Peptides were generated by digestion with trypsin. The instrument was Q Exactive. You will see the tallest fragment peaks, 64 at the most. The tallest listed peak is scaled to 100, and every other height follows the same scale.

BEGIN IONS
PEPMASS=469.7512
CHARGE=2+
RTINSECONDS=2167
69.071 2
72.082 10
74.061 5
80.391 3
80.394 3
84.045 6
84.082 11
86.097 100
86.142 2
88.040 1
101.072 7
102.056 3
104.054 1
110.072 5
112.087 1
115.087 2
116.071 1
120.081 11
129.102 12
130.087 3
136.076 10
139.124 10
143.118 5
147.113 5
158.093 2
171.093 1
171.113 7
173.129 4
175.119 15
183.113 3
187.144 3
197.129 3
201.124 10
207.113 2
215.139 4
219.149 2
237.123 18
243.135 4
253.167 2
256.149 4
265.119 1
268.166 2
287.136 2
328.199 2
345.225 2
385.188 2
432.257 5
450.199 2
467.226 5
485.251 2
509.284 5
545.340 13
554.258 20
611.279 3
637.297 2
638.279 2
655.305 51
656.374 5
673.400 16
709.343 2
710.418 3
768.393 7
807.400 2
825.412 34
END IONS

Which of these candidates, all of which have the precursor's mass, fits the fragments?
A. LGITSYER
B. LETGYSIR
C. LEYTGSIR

Select A (LGITSYER).

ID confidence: very strong
Assignments:
* 86.097 = immonium L/I
* 655.305 = y5
* 825.412 = y7
* 554.258 = y4
* 175.119 = y1
* 136.076 = immonium Y
* 768.393 = y6
* 171.113 = b2
* 84.045 = immonium E-H2O
* 74.061 = immonium T
* 143.118 = a2
* 467.226 = y3
* 215.139 = int(IT)
* 187.144 = int(IT-CO)
* 197.129 = int(IT-H2O)
* 102.056 = immonium E
* 638.279 = y5-NH3
* 450.199 = y3-NH3
* 807.400 = y7-H2O
* 158.093 = y1-NH3
* 637.297 = y5-H2O
* 287.136 = y2-NH3
* 112.087 = immonium R-NH3